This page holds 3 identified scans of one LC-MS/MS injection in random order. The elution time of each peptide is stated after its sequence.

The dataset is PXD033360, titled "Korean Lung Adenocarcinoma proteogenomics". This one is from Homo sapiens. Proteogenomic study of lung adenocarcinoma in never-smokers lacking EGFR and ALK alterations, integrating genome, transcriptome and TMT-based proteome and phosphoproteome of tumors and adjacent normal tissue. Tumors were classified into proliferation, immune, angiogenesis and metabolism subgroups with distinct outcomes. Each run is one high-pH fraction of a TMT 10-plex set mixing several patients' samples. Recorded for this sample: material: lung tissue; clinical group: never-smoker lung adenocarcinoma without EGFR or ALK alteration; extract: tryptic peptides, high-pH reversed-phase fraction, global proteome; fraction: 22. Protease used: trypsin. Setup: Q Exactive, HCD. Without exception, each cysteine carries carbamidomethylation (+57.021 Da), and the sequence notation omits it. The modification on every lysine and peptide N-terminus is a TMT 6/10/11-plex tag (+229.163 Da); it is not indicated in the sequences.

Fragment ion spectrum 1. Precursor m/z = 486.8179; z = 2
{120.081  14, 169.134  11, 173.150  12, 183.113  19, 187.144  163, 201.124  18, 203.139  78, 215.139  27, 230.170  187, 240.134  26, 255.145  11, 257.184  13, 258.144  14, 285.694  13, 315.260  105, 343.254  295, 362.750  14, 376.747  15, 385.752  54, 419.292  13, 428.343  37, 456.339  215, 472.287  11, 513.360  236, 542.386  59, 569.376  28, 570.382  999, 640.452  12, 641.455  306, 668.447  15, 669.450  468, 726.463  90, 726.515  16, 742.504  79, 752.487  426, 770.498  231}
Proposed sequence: LLGGVTIA (prob. 99%)
Peak annotations:
b4	570.382
b5	669.450
b6-H2O	752.487
a5	641.455
b1	343.254
b3	513.360
b6	770.498
b2	456.339
whole tag	230.170
internal TI-CO	187.144
a1	315.260
a6	742.504
y2	203.139
a4	542.386
a2	428.343
internal TI	215.139
internal GVT-H2O	240.134
internal VT-H2O	183.113
internal VT	201.124
internal GVT	258.144
Eluted at 170.8 min

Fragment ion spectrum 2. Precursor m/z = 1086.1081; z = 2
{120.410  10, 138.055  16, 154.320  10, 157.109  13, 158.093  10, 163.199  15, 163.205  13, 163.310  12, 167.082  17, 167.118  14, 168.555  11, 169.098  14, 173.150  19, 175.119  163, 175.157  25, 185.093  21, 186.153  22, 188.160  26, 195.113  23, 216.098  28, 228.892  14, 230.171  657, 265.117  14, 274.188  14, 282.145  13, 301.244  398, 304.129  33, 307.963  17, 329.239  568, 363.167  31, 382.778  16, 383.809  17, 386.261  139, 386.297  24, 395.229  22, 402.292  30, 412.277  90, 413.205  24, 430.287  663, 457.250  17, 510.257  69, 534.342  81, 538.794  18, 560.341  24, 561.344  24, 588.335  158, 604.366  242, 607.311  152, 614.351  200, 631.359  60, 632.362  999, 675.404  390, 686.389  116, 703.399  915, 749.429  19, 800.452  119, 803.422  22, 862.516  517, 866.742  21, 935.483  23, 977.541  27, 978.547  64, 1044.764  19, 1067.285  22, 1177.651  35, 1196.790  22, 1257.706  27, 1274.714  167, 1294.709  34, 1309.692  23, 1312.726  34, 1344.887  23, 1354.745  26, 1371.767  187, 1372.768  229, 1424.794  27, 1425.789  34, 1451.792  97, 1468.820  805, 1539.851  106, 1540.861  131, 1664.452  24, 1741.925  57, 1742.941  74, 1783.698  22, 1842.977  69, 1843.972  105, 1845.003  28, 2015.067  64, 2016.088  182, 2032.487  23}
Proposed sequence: VTW(ox)APPPSIDLTNFLVR (prob. 90%)
Peak annotations:
b3	632.362
b4	703.399
y13	1468.820
b2	430.287
whole tag	230.171
b1	329.239
y7	862.516
a1	301.244
a4	675.404
a3	604.366
y12 iso1	1372.768
b3-H2O	614.351
y12	1371.767
y11	1274.714
y1	175.119
internal PPPSID	607.311
y14 iso1	1540.861
b5	800.452
y12 2+	686.389
y14	1539.851
y16 iso1	1843.972
y13-NH3	1451.792
b2-H2O	412.277
y4	534.342
y15 iso1	1742.941
y16	1842.977
internal PPSID	510.257
y5-NH3	631.359
y15	1741.925
y10	1177.651
internal TW(ox)	304.129
internal TNF	363.167
a2	402.292
internal TN	216.098
y8	977.541
y12-NH3	1354.745
internal PSID	413.205
b10	1309.692
internal PP	195.113
internal PPSI	395.229
internal PS	185.093
y6	749.429
internal PS-H2O	167.082
internal AP	169.098
y2	274.188
internal PP-CO	167.118
y1-H2O	157.109
internal PPS	282.145
y1-NH3	158.093
Eluted at 177.5 min

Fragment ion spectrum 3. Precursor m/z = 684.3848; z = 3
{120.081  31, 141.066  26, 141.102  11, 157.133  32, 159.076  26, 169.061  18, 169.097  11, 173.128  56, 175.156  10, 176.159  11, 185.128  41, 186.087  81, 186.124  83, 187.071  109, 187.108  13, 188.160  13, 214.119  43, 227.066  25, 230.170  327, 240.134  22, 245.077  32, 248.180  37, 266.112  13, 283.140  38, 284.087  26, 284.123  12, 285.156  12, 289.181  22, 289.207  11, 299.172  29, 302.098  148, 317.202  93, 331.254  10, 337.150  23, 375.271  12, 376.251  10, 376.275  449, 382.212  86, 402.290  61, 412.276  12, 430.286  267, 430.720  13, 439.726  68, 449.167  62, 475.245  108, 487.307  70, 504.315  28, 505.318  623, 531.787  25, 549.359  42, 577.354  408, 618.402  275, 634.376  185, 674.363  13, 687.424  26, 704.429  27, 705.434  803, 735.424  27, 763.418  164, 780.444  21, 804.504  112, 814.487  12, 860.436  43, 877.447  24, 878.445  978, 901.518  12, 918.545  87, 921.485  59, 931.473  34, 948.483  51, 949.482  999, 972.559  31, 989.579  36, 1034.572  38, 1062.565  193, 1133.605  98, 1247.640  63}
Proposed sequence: SIFGEDALANVSIEK (prob. 99%)
Peak annotations:
b7	949.482
b6	878.445
y4	705.434
y2	505.318
y1	376.275
b3	577.354
whole tag	230.170
y3	618.402
b2	430.286
b8	1062.565
b4	634.376
b5	763.418
internal GED	302.098
y5	804.504
internal GE	187.071
b9	1133.605
b1	317.202
y6	918.545
internal NV-CO	186.124
internal AN	186.087
y2-H2O	487.307
b10	1247.640
internal FGED	449.167
a2	402.290
a7	921.485
internal NV	214.119
b6-H2O	860.436
a3	549.359
internal AL	185.128
a8	1034.572
y7	989.579
b7-H2O	931.473
internal AL-CO	157.133
internal ED	245.077
imm(F)	120.081
y7-NH3	972.559
internal LAN	299.172
a5	735.424
y4-H2O	687.424
internal GED-H2O	284.087
internal GE-CO	159.076
internal ED-H2O	227.066
internal GE-H2O	169.061
internal VS	187.108
b2-H2O	412.276
y6-NH3	901.518
internal ANV	285.156
internal VS-H2O	169.097
a1	289.207
Eluted at 166.4 min